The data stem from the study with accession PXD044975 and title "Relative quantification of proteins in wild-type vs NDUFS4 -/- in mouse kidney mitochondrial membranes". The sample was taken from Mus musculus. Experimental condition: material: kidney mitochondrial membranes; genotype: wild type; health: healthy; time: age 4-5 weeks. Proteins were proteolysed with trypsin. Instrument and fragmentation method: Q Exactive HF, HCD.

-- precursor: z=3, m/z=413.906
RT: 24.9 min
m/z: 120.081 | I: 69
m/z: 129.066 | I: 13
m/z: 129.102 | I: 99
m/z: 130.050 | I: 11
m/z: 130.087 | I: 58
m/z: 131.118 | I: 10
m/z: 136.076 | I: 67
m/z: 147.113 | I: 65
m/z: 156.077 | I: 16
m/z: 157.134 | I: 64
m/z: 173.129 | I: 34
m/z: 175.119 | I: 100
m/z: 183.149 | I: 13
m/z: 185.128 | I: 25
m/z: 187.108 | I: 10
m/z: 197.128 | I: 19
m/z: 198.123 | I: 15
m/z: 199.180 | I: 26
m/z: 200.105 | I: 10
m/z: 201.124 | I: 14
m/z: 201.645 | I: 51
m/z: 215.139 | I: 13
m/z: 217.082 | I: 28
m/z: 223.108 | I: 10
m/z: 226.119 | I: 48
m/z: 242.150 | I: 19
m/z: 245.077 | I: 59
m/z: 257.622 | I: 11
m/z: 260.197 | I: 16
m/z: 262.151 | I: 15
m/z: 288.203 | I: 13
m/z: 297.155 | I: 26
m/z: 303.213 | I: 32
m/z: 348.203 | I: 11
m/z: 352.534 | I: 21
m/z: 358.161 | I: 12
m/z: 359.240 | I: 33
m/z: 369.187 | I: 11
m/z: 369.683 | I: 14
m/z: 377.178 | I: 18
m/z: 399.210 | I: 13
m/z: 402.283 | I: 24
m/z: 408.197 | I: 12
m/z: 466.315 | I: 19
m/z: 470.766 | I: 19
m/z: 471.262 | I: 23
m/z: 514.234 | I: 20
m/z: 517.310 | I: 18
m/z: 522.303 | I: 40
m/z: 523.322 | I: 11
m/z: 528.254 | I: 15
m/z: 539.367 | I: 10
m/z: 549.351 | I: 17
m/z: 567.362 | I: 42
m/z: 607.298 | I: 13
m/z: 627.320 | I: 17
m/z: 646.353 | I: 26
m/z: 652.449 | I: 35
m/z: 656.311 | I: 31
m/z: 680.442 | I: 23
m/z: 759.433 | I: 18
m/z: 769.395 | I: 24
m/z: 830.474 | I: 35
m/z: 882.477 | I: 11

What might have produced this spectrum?
LAPQALEDVKR (prob. 0.99)

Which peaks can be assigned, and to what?
175.12  y1
157.13  a2
201.65  y3 2+
830.47  y7
303.21  y2
297.16  internal APQ
646.35  y5
185.13  b2
402.28  y3
471.26  y8-NH3 2+
352.53  y9 3+
470.77  y8-H2O 2+
517.31  y4
759.43  y6
358.16  internal LED